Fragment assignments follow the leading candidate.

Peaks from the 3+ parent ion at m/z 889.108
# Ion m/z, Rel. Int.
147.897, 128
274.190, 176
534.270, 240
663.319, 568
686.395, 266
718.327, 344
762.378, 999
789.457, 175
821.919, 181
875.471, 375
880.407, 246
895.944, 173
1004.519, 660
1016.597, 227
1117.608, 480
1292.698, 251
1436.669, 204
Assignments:
y2 274.190
y4 534.270
y5 663.319
b12++ 718.327
y6 762.378
y7 875.471
b15++ 895.944
y8 1004.519
y9 1117.608
Best match: FLNKVDMVDDEELLELVEMEVR (prob. 90%)
Elemental formula: C116H189N27O40S2
Monoisotopic mass: 2664.3027 Da
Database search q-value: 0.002
Protein's organism: Cellulophaga lytica
Stretches of unproven order: F1-E12, M19-E20, V21-R22

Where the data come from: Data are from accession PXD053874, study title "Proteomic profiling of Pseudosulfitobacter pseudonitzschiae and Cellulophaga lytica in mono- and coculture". The study's record names Cellulophaga lytica and Pseudosulfitobacter pseudonitzschiae. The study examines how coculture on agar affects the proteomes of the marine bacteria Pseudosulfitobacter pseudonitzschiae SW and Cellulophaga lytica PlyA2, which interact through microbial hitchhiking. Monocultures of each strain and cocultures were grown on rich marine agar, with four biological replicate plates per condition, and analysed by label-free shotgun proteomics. The digestion used trypsin. These are HCD spectra acquired on Orbitrap Exploris 480.